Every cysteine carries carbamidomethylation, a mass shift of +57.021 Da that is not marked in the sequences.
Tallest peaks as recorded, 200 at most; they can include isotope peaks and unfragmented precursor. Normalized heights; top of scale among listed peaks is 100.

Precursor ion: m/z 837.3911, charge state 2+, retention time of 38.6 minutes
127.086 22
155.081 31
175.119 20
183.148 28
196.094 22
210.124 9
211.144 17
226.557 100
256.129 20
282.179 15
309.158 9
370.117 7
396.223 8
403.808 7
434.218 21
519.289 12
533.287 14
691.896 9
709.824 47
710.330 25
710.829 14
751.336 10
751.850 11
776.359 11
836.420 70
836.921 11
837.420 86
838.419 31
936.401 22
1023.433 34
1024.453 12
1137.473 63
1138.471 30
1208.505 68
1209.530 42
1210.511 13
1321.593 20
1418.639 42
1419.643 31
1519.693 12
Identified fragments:
- 175.12: y1 +R
- 434.22: y3 +CV
- 533.29: y4 +V
- 776.36: y6 +NE
- 936.40: y7 +C
- 1023.43: y8 +S
- 1137.47: y9 +N
- 1208.51: y10 +A
- 1321.59: y11 +L
- 1418.64: y12 +P
- 709.82: y12^2
- 1519.69: y13 +T
- 155.08: b2 +GP
- 256.13: b3 +T
- 751.34: y13-18^2
- 751.85: y13-17^2
- 519.29: b6-18
- 127.09: a2
- 183.15: int. PL-28
- 211.14: int. PL
- 282.18: int. PLA
- 396.22: int. PLAN
- 710.33: y12^2 isotope
- 710.83: y12^2 2nd isotope
- 1138.47: y9 isotope
- 1419.64: y12 isotope
Candidates:
1) GPTPLANSCNEVCVR (0.99)
Modified residues: only the fixed ones
Elemental formula: C67H112N22O24S2
Error: +0.9 ppm
Cleavages seen: 11 of 14
Cleavage: one end was not made by the enzyme
Order taken from the database: G1-P2, N10-E11, C13-V14

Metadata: Conditions of this sample: material: tomb wall material. The protease used was trypsin. Acquired on Orbitrap Exploris 480.